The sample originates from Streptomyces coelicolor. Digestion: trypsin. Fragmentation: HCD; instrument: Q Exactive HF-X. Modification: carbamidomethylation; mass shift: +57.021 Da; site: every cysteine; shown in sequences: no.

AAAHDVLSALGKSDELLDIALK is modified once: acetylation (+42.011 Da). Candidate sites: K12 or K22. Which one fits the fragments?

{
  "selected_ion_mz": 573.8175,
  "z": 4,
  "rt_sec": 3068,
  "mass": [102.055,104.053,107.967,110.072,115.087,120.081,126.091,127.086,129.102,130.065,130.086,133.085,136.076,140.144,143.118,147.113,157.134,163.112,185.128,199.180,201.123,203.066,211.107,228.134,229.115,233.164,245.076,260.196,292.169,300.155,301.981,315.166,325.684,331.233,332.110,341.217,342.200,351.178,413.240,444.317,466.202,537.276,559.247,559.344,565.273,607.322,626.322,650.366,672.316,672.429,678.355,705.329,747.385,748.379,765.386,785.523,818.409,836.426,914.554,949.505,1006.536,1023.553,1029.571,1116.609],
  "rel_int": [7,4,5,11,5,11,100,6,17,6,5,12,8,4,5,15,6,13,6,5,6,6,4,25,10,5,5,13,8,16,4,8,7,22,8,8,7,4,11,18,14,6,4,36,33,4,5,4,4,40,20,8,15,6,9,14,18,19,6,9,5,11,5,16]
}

The site is K12, and the peptide is written AAAHDVLSALGK[+42.0106]SDELLDIALK. The fragment evidence, y3 at 331.233, y5 at 559.344 and y6 at 672.429, agrees with K12 but not with K22.

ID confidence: confident
Labelled peaks:
Imm-E: 102.055
Imm-H: 110.072
a2: 115.087
Imm-K(ac)-NH3: 126.091
y1-H2O: 129.102
y1-NH3: 130.086
Imm-K(ac): 143.118
y1: 147.113
int AL-CO: 157.134
int AL: 185.128
int LS: 201.123
int SD: 203.066
int GK[+42.0106]: 228.134
int DE: 245.076
y2: 260.196
int DIA: 300.155
int GK[+42.0106]S: 315.166
y3: 331.233
int SDE: 332.110
int LGK[+42.0106]: 341.217
int LLD: 342.200
b4: 351.178
int LDIA: 413.240
y4: 444.317
b5: 466.202
a6: 537.276
y5: 559.344
b6: 565.273
y6: 672.429
b7: 678.355
b8-H2O: 747.385
b8: 765.386
y7: 785.523
b9-H2O: 818.409
b9: 836.426
y8: 914.554
b10: 949.505
b11: 1006.536
y9: 1029.571
y10: 1116.609